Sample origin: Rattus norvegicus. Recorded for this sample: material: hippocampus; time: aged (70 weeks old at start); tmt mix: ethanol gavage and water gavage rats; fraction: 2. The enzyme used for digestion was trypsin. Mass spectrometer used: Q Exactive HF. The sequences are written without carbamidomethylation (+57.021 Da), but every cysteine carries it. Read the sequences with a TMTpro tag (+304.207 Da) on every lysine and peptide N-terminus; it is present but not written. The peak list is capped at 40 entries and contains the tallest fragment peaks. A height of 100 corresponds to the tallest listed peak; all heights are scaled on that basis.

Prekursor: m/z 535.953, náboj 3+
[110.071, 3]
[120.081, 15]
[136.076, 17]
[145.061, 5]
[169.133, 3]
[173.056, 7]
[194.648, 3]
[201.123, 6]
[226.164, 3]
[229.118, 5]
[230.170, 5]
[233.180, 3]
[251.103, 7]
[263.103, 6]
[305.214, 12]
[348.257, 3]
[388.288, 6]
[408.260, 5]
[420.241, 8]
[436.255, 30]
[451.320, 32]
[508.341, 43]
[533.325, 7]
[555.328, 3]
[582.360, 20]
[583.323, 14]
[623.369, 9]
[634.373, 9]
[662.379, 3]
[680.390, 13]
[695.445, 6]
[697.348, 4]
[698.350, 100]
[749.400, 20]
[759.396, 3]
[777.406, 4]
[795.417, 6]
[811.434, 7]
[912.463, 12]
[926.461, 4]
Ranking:
  MFDLN[Deamidated]GDGK (confidence 99%)
Molecular formula: C58[13C]14H114N12[15N]4O22S
Calculated monoisotopic mass: 1604.8365 Da
Explained intensity: 71%
Cleavages seen: 8 of 8
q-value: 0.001
From protein: Calretinin (Calb2, P47728)
Protein positions: 162-170
Precursor neutral mass: 1604.837 Da
Residues whose order the peaks leave open: none
Interpreted peaks:
698.35,b3
508.34,y2
451.32,y1
436.26,b1
120.08,imm(F)
583.32,b2
680.39,y4
305.21,tag ion
623.37,y3
173.06,int N[Deamidated]G
811.43,b4
201.12,int DL-CO
795.42,y5
263.10,int FD
229.12,int DL
145.06,int N[Deamidated]G-CO
408.26,a1
926.46,b5
777.41,y5-H2O
662.38,y4-H2O
555.33,a2
226.16,y1++